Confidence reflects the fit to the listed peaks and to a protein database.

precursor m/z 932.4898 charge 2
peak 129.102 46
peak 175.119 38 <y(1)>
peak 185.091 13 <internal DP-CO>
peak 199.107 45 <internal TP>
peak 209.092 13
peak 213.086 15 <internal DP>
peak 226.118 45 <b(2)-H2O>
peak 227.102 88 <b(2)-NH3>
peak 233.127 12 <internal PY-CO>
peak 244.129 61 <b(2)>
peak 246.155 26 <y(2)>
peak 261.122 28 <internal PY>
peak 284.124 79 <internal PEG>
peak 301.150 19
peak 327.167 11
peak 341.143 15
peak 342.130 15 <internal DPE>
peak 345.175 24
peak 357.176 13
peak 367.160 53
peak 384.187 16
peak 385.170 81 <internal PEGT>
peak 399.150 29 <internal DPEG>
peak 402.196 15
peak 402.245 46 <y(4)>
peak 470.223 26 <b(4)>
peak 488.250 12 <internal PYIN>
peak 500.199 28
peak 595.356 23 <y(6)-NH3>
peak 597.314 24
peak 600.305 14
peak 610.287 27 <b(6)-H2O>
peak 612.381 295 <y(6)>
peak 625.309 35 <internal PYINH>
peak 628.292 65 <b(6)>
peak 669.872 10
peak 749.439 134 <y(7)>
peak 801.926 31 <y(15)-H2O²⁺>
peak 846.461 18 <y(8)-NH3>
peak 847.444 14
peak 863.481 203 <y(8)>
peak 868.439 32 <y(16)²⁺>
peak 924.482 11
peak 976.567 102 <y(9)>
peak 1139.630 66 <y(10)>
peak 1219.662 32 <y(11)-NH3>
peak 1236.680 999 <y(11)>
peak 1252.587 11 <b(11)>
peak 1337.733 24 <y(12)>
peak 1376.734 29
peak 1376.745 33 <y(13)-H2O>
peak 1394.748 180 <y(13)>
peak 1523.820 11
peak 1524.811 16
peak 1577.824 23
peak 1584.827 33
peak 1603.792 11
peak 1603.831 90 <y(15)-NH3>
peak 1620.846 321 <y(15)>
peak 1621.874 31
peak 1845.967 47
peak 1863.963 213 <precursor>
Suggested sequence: KDPEGTPYINHPIGVAR - 0.99
Elemental formula: C83H130N24O25; Precursor mass error: +0.6 ppm; Bonds covered: 13 of 16; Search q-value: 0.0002; Precursor neutral mass: 1862.965 Da

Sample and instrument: Peptides were generated by digestion with trypsin. Acquired on Orbitrap Fusion Lumos.